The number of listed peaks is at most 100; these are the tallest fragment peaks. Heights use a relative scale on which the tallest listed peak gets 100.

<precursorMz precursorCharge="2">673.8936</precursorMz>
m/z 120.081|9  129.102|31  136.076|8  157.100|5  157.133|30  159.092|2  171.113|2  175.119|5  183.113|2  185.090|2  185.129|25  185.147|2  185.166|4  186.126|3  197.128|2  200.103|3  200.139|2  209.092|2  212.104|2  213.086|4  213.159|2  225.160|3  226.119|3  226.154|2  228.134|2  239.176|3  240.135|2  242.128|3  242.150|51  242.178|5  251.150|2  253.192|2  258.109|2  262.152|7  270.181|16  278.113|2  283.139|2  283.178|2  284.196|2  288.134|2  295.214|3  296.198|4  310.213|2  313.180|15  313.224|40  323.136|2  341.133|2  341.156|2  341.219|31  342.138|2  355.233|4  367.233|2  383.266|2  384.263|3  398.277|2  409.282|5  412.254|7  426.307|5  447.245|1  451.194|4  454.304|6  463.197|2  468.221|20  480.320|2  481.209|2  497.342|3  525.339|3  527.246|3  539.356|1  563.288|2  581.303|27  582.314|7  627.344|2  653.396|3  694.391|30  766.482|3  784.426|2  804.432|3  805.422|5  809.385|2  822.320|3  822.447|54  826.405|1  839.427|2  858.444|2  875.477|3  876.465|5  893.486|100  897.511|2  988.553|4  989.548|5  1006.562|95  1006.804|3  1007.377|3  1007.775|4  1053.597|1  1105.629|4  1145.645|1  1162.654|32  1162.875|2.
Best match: ALGVLSQLIW[Trp->Kynurenin]SR
Estimated confidence: high
Theoretical neutral mass: 1345.7718 Da
Share of listed intensity explained: 57%
Protein: Citrate synthase (Csl, Q80X68)
Observed mass: 1345.773 Da
Annotated peaks: {"157.133": "a_2", "159.092": "W immonium", "171.113": "int LG", "175.119": "y_1", "185.129": "b_2", "185.166": "int VL-CO", "213.159": "int VL", "242.150": "b_3", "262.152": "y_2", "270.181": "int LGV", "278.113": "int W[Trp->Kynurenin]S", "313.224": "a_4", "341.219": "b_4", "355.233": "int QLI", "383.266": "int LGVL", "426.307": "a_5", "447.245": "y_7^2+", "454.304": "b_5", "875.477": "y_7-H2O", "876.465": "y_7-NH3", "893.486": "y_7", "988.553": "y_8-H2O", "989.548": "y_8-NH3", "1006.562": "y_8", "1105.629": "y_9", "1145.645": "y_10-NH3", "1162.654": "y_10"}

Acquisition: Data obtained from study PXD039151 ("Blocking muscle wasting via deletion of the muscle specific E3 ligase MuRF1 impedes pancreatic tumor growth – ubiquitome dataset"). The sample originates from Mus musculus. Experimental condition: material: tibialis anterior muscle (pooled); extract: diGly (K-ε-GG) ubiquitin remnant peptide enrichment. Peptides were generated by digestion with trypsin. Spectra were acquired by HCD fragmentation; the instrument was Orbitrap Fusion Lumos.